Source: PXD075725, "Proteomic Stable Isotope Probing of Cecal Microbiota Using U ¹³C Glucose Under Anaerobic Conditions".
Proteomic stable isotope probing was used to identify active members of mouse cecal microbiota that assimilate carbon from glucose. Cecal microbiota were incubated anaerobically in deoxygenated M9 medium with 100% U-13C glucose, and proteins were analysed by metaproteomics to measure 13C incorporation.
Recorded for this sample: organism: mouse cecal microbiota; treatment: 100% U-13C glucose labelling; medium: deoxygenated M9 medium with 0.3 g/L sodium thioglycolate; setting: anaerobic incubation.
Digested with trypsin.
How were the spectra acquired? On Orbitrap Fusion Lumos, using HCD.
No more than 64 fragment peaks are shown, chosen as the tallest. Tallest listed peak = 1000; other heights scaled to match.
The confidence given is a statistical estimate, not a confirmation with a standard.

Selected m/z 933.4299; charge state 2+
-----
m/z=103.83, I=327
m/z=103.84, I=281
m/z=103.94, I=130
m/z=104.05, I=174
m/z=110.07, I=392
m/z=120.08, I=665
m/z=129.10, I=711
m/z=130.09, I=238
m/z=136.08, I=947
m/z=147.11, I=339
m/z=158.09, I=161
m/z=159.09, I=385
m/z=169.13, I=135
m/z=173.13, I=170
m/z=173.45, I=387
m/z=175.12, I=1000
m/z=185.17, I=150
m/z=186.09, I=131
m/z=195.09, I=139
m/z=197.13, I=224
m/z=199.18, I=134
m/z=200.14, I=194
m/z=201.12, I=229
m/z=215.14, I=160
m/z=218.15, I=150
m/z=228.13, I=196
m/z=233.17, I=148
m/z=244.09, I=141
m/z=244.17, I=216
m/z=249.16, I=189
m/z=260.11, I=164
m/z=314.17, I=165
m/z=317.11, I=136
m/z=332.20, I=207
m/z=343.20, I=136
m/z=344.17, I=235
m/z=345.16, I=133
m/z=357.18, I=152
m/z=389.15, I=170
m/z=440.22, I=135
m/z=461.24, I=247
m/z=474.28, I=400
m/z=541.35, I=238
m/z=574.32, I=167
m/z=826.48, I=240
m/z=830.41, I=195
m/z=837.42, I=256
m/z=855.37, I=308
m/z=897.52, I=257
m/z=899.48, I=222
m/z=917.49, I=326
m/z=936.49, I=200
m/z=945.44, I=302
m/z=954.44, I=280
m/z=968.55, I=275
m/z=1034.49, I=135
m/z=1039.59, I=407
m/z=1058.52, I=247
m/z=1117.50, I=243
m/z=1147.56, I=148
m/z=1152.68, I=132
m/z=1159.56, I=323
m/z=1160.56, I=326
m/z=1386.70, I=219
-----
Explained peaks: y(1)-18 at 129.10; y(1)-17 at 130.09; imm(Y) at 136.08; y(1) at 147.11; y(2)-18 at 200.14; y(2)-17 at 201.12; y(2) at 218.15; int GGL at 228.13; b(3) at 317.11; y(7) at 830.41; y(8) at 945.44; y(9) at 1058.52; y(10) at 1159.56; y(10) M+1 at 1160.56; y(13) at 1386.70
Sequence: DSNYGGLTIDGYQTYAK
Estimated confidence: 0.99
Modifications: none
Chemical formula: C82H120N20O30
Monoisotopic mass: 1864.8479 Da
Precursor error: -1.4 ppm
Intensity explained: 29%
Backbone bonds with an ion: 8 of 16
Precursor neutral mass: 1864.845 Da